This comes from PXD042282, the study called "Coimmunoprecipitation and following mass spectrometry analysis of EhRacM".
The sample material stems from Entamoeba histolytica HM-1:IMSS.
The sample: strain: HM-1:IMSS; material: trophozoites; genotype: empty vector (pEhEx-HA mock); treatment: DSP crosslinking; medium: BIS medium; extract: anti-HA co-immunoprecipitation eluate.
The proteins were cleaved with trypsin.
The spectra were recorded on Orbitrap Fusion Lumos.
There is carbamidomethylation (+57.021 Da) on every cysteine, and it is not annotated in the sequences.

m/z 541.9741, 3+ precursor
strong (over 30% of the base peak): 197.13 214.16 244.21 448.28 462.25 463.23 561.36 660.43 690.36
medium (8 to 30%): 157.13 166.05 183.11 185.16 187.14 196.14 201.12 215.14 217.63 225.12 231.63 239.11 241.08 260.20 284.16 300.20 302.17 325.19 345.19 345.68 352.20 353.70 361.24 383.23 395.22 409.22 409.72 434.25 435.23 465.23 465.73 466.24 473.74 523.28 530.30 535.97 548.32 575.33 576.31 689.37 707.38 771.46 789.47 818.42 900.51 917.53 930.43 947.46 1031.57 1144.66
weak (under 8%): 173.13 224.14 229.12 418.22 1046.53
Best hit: QITHINQEVLSTIK
Confidence: firm, 99%
Mods: none
Chemical formula: C71H122N20O23
Explained intensity: 80%
Bond coverage: 9 of 13
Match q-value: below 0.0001
Protein: Dipeptidyl-peptidase, putative (EHI_136440, A0A8U0WPM9)
Protein's organism: Entamoeba histolytica
Residues the ladder does not order: Q1-H4, I13-K14
Labelled peaks:
y(2)	260.20
y(3)	361.24
y(4)	448.28
y(5)	561.36
y(6)	660.43
y(7)	789.47
y(8)	917.53
y(9)	1031.57
y(10)	1144.66
b(6)	707.38
b(7)++	418.22
y(7)-H2O	771.46
y(8)-NH3	900.51
b(2)-H2O	224.14
b(2)-NH3	225.12
b(3)-H2O	325.19
b(4)-H2O	462.25
b(4)-NH3	463.23
b(4)-H2O++	231.63
b(5)-H2O	575.33
b(5)-NH3	576.31
b(6)-H2O	689.37
b(6)-NH3	690.36
b(6)-H2O++	345.19
b(6)-NH3++	345.68
b(7)-NH3	818.42
b(7)-H2O++	409.22
b(7)-NH3++	409.72
b(8)-NH3	947.46
b(8)-H2O++	473.74
b(9)-NH3	1046.53
b(9)-H2O++	523.28
a(2)	214.16
parent-H2O+++	535.97
internal-LS-CO	173.13
internal-LS-H2O	183.11
internal-IT-CO	187.14
internal-IT-H2O	197.13
internal-LS	201.12
internal-IT	215.14
internal-EV	229.12
internal-TH	239.11
internal-LST-H2O	284.16
internal-LST	302.17
internal-ITH	352.20
internal-THIN	466.24